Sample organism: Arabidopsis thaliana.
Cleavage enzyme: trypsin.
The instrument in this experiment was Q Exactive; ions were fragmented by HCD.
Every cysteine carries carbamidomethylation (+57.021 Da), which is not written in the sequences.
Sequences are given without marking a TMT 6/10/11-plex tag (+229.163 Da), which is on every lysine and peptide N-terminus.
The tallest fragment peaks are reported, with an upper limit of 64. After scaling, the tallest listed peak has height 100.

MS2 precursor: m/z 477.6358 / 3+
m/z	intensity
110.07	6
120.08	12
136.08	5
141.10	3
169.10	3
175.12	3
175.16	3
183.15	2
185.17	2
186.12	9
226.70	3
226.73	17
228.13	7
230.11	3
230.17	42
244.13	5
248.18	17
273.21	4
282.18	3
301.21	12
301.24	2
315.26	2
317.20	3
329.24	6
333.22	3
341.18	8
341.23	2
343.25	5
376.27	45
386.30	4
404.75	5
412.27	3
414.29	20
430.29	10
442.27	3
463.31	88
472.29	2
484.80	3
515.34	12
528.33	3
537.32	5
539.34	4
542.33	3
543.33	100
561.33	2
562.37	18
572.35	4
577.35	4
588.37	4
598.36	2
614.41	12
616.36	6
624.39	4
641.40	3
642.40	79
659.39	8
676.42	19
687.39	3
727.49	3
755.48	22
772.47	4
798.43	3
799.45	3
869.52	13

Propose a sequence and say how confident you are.
ALEVLNVSK 99%

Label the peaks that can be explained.
b3 543.33 | y2 463.31 | b4 642.40 | y1 376.27 | intact tag 230.17 | b5 755.48 | b2 414.29 | y4 676.42 | y3 562.37 | b6 869.52 | b1 301.21 | a4 614.41 | a3 515.34 | y4-NH3 659.39 | internal-LN 228.13 | a2 386.30 | y5-NH3 772.47 | a1 273.21 | b4-H2O 624.39 | a5 727.49

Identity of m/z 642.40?
Assignment for m/z 642.40: b4, i.e. the first 4 residues (ALEV), charge 1+.

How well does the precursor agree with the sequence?
Calculated m/z 477.6376 implies an error of -3.8 ppm.